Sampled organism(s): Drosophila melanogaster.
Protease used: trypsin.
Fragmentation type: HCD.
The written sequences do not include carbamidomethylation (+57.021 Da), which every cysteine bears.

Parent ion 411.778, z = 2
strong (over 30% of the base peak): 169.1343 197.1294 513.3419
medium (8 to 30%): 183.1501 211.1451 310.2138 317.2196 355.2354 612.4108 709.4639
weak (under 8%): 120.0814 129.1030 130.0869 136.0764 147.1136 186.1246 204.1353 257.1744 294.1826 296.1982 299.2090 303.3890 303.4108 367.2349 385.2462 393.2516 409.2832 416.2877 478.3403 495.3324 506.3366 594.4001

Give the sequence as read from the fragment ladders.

A neutral mass of 821.541 Da follows from the precursor at m/z 411.778 with charge 2+.

Stepping through the y ions from the C-terminus, beginning from water plus a proton (19.018):
y1 147.1136: +128.0958 = K
y2 204.1353: +57.0217 = G
y3 317.2196: +113.0843 = L/I
y4 416.2877: +99.0681 = V
y5 513.3419: +97.0542 = P
y6 612.4108: +99.0689 = V
y7 709.4639: +97.0531 = P
Intact peptide (MH+) less the final y ion: 113.08 = L/I

Series: b; read from: N-terminus; start: a proton (1.007):
b2 211.1451: +210.1378 = a gap that fits L/I + P (order open)
b3 310.2138: +99.0687 = V
b5 506.3366: +196.1228 = a gap that fits P + V (order open)
From the end of the b ladder to the whole peptide (MH+, less water): 298.20 = an unresolved gap

It matches LPVPVLGK, which is 821.537 Da by calculation. These steps cannot tell L from I.

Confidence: high
Fragment matches: 147.1136 [y1], 204.1353 [y2], 317.2196 [y3], 416.2877 [y4], 513.3419 [y5], 257.1744 [y5++], 612.4108 [y6], 709.4639 [y7], 355.2354 [y7++], 211.1451 [b2], 310.2138 [b3], 506.3366 [b5], 129.1030 [y1-H2O], 130.0869 [y1-NH3], 186.1246 [y2-H2O], 299.2090 [y3-H2O], 183.1501 [a2], 478.3403 [a5], 169.1343 [internal PV-CO], 197.1294 [internal PV], 294.1826 [internal PVP], 296.1982 [internal VPV], 367.2349 [internal PVLG], 393.2516 [internal PVPV], 409.2832 [internal VPVL]